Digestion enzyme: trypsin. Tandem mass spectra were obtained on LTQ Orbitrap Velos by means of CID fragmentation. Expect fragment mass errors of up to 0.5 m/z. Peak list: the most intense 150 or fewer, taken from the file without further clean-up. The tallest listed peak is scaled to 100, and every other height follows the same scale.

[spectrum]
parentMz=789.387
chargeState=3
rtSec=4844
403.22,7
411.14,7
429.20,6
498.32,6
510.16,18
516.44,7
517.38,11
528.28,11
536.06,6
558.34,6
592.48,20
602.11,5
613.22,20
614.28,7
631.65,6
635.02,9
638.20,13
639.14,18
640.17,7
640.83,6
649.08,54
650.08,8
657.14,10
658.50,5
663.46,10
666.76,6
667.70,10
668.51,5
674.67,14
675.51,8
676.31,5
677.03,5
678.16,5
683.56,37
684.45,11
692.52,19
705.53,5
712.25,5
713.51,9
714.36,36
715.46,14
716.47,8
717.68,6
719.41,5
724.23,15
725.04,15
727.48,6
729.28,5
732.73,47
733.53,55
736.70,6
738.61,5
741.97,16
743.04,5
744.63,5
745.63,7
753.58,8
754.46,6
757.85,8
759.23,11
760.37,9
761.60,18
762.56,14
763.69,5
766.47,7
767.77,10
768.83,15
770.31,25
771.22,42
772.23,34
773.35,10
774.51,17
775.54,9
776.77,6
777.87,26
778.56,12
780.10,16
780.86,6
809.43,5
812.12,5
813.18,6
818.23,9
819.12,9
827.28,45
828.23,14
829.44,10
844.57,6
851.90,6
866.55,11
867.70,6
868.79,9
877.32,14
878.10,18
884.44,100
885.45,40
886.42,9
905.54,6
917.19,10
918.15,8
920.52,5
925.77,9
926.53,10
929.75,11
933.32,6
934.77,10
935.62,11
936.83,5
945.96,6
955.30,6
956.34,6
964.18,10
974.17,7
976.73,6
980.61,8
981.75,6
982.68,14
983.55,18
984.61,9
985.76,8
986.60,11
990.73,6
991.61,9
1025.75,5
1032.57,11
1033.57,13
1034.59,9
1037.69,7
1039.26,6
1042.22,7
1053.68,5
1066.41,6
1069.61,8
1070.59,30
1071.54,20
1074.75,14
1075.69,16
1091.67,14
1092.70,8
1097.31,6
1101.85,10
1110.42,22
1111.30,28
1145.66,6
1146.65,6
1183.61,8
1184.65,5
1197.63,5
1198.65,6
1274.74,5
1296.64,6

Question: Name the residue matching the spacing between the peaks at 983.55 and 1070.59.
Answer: The spacing comes out at 87.04. That corresponds to serine (S), residue mass 87.03.

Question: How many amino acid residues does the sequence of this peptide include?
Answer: Residues: 22.

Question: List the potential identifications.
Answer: NAVEGHLSNFNISVGITDGFM[Oxidation]K
How sure: 0.99

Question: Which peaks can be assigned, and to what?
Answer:
884.44,y8
649.08,b12^2+
827.28,b16^2+ or y7
885.45,y8 iso1
683.56,b13-H2O^2+
714.36,y6
1070.59,y10
770.31,b15^2+
592.48,y11^2+ or b11^2+
1071.54,y10 iso1
613.22,y5
692.52,b13^2+
983.55,y9
780.10,y14^2+
741.97,b14^2+
715.46,y6 iso1
984.61,y9 iso1
1183.61,y11 or b11
1069.61,b10
614.28,y5 iso1
498.32,y4
1296.64,b12
809.43,y7-H2O

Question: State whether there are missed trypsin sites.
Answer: No.

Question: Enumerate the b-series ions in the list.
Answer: b10, b12, b13, b14 and b15.

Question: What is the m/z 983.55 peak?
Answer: It is y9 at m/z 983.55: the last 9 residues (VGITDGFMK), charge 1+.

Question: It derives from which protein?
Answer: Vitamin B12-dependent ribonucleotide reductase (JK351_13515, A0A8T5CFG5), residues 319 to 340.